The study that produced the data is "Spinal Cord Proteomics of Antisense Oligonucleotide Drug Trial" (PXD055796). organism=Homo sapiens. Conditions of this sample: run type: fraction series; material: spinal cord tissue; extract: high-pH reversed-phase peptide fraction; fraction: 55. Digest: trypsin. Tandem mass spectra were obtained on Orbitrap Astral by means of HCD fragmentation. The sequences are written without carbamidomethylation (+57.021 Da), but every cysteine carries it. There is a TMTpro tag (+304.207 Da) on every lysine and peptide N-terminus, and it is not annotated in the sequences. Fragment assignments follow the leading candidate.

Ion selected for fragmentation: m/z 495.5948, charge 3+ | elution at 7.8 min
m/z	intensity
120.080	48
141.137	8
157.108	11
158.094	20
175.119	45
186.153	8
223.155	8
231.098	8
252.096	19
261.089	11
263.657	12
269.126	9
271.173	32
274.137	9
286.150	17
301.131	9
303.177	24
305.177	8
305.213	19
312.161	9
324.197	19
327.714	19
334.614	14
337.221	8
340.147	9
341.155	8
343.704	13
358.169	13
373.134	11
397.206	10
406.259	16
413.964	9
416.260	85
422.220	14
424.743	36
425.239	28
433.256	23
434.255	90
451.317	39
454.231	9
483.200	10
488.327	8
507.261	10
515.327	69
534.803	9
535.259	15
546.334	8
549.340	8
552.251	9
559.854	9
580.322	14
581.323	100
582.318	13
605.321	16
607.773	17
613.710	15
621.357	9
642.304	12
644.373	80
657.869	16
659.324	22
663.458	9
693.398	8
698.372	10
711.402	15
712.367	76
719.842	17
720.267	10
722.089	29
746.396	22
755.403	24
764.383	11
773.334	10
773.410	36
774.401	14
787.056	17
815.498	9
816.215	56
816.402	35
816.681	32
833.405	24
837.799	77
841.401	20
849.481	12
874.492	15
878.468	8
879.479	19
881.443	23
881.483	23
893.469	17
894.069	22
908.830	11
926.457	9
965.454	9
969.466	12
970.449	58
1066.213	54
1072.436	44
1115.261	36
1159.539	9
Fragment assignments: {"y(1)": 175.119, "y(2)": 303.177, "y(3)": 416.260, "y(4)": 515.327, "y(5)": 644.373, "y(6)": 773.410, "b(1)": 434.255, "b(2)": 581.323, "b(3)": 712.367, "b(4)": 841.401, "b(5)": 970.449, "y(1)-18": 157.108, "y(1)-17": 158.094, "y(2)-17": 286.150, "y(6)-18": 755.403, "a(1)": 406.259, "imm F": 120.080, "intact tag": 305.213}
Putative peptide: EFMEEVIQR (confidence 99%)
Chemical formula: C59[13C]7H106N14[15N]2O20S; Calculated mass: 1483.7666 Da; Bond coverage: 8 of 8; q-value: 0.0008; Source protein: von Willebrand factor (VWF, P04275); Position in protein: 1519-1527; Measured neutral mass: 1483.763 Da